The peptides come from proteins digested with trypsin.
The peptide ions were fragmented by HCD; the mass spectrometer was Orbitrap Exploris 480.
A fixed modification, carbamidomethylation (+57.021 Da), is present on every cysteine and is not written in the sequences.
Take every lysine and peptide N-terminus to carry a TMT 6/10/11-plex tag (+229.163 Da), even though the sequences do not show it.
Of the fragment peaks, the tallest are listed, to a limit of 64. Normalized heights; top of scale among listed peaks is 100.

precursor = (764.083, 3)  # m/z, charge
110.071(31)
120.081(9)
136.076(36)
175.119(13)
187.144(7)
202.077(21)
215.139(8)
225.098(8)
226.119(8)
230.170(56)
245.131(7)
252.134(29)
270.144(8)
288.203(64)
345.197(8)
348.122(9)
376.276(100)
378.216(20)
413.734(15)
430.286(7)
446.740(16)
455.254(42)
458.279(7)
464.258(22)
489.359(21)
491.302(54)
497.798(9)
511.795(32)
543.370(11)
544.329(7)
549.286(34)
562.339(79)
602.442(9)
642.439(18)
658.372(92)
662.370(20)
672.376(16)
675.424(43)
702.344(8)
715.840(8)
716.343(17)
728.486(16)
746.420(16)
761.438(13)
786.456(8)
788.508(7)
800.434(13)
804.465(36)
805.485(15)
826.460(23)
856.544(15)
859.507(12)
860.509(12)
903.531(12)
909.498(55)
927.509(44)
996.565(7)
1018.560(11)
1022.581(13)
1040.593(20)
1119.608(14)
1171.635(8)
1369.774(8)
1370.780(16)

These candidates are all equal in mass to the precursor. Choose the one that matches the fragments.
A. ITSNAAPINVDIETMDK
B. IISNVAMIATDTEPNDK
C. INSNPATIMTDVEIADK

Answer: C
Compare the matched b and y ions: 2 for A, 3 for B and 14 for C.

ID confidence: 98%
Explained peaks: 187.144: TI-28 internal, 215.139: TI internal, 230.170: cleaved tag, 245.131: IM internal, 252.134: PAT-18 internal, 270.144: PAT internal, 348.122: MTD internal, 376.276: y1, 491.302: y2, 544.329: b3, 562.339: y3, 658.372: b4, 675.424: y4, 786.456: y5-18, 804.465: y5, 826.460: b6, 903.531: y6, 909.498: b7-18, 927.509: b7, 1018.560: y7, 1022.581: b8-18, 1040.593: b8, 1119.608: y8, 1171.635: b9